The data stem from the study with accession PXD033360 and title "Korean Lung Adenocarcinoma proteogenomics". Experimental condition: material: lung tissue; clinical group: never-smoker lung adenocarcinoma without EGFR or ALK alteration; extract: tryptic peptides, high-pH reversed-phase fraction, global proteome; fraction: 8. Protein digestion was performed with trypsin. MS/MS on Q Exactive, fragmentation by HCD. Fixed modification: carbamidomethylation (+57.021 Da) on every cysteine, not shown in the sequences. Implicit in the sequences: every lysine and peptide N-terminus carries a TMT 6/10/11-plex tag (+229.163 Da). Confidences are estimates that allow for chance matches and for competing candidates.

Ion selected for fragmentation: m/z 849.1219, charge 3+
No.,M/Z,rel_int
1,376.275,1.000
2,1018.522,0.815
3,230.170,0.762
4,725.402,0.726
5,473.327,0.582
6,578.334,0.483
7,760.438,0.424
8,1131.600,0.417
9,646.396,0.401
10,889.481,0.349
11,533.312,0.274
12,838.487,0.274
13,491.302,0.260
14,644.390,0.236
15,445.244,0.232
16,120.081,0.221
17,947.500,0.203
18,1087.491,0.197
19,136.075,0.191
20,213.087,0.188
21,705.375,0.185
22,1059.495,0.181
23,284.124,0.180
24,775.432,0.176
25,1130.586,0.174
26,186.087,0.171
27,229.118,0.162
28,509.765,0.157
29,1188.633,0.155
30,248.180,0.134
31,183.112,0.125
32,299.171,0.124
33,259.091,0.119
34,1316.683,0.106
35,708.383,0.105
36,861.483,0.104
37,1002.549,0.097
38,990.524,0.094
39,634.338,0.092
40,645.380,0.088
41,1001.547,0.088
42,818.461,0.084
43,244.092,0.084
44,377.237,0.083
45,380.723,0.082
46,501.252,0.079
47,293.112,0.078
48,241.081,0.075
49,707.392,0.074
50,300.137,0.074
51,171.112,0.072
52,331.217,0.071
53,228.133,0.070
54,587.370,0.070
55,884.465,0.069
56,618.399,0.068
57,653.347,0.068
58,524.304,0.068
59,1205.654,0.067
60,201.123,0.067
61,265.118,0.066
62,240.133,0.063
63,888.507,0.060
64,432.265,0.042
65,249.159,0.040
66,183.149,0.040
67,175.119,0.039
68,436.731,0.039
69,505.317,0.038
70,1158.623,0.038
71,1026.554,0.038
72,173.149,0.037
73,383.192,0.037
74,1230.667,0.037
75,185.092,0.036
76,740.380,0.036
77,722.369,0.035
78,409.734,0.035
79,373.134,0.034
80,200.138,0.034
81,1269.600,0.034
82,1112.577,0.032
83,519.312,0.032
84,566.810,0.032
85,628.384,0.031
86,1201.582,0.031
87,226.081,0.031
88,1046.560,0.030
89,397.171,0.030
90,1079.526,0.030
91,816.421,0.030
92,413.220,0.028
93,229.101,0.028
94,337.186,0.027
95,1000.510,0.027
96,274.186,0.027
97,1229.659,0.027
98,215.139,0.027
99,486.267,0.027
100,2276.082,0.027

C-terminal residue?
K, lysine.

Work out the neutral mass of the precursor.
2544.344 Da; that is (m/z − 1.00728) times 3.

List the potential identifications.
#1 TTTLNEELGQVEYIFSDK | 99%

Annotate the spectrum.
- 376.275: y1
- 491.302: y2
- 578.334: y3
- 725.402: y4
- 838.487: y5
- 1001.547: y6
- 1130.586: y7
- 1229.659: y8
- 331.217: b1
- 432.265: b2
- 533.312: b3
- 646.396: b4
- 760.438: b5
- 889.481: b6
- 1018.522: b7
- 1131.600: b8
- 1188.633: b9
- 1316.683: b10
- 707.392: y4-H2O
- 1112.577: y7-H2O
- 628.384: b4-H2O
- 1000.510: b7-H2O
- 505.317: a3
- 618.399: a4
- 861.483: a6
- 990.524: a7
- 171.112: int. LG
- 186.087: int. GQ
- 200.138: int. LN-CO
- 201.123: int. VE-CO
- 215.139: int. TL
- 226.081: int. NE-H2O
- 228.133: int. LN
- 229.118: int. VE
- 241.081: int. EE-H2O
- 244.092: int. NE
- 259.091: int. EE
- 265.118: int. EY-CO
- 293.112: int. EY
- 299.171: int. LGQ
- 373.134: int. NEE
- 120.081: imm(F)
- 136.075: imm(Y)
- 230.170: cleaved tag
- 1002.549: y6 isotope
- 1230.667: y8 isotope

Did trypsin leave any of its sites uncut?
No, none.